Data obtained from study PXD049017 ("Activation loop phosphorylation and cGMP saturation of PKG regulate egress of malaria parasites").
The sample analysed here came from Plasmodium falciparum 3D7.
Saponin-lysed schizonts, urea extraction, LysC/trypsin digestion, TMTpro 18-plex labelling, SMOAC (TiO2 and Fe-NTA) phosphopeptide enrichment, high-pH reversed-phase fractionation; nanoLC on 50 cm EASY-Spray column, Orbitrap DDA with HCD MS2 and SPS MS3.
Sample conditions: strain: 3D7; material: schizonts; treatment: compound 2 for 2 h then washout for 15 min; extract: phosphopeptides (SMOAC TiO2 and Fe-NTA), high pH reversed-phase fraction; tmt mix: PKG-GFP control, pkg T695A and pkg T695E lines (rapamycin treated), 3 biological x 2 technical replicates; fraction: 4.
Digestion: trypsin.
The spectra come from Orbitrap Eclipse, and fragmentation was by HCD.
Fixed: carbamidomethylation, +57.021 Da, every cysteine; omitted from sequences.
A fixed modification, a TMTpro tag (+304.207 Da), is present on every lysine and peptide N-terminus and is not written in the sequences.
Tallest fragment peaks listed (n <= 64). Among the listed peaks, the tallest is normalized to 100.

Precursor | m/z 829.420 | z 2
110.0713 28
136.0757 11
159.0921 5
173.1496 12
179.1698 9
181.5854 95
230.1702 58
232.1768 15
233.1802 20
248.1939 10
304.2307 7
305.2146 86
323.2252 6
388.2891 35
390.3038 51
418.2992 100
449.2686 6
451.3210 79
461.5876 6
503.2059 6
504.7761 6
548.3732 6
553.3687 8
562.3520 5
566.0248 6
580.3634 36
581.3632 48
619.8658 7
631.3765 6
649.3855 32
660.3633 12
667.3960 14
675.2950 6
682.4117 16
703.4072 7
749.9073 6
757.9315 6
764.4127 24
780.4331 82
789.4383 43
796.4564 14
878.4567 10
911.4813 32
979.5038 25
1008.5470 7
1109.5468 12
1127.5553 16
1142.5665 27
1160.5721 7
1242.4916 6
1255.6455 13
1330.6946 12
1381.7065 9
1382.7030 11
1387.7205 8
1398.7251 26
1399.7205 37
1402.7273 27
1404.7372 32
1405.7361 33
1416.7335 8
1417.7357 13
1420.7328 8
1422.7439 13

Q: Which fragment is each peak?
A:
  418.30 b1
  305.21 intact tag
  780.43 prec-H3PO4++
  451.32 y1
  390.30 a1
  581.36 b2
  580.36 y2
  911.48 b5
  649.39 y3-H3PO4
  1142.57 y7-H3PO4
  979.50 y6-H3PO4
  764.41 y4-H3PO4
  682.41 b3
  796.46 b4
  1109.55 b7-H3PO4
  136.08 imm. Y
  878.46 y5-H3PO4
  553.37 a2
  562.35 y2-H2O

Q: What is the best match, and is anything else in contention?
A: LYTNDS(+79.97)EK (0.99)

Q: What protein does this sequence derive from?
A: Uncharacterized protein (PF3D7_0714600, Q8IBV1), residues 57 to 64.

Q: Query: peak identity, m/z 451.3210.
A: That's y1 at m/z 451.3210, in other words the last residue (K), charge 1+.

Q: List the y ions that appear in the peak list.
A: y1 and y2.

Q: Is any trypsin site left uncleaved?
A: There are none.